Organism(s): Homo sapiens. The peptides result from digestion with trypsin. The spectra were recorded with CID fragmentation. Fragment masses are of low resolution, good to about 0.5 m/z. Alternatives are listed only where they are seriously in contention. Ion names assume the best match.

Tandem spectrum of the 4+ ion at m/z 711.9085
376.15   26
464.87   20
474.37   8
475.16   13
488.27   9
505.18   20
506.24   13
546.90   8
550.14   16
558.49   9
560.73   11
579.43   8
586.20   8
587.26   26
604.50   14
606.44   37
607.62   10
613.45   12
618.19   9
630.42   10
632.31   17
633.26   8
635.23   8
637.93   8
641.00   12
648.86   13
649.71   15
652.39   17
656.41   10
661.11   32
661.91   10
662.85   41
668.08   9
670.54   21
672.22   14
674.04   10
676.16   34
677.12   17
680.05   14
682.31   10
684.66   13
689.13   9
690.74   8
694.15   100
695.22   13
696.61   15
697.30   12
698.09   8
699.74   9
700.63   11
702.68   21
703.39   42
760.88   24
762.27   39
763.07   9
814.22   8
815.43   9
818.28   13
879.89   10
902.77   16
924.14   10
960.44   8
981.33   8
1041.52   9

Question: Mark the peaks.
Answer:
mz,ion
376.15,y1
505.18,y2
652.39,y3
760.88,y13^2
902.77,y16^2
815.43,b7
1041.52,b9
606.44,b11^2
662.85,b12^2
762.27,b14^2
488.27,y2-NH3
635.23,y3-NH3

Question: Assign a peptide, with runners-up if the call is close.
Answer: (tmt)-AAAAGMLLLGLLQAGGSVLGQAM(ox)EK(tmt) - high, 99%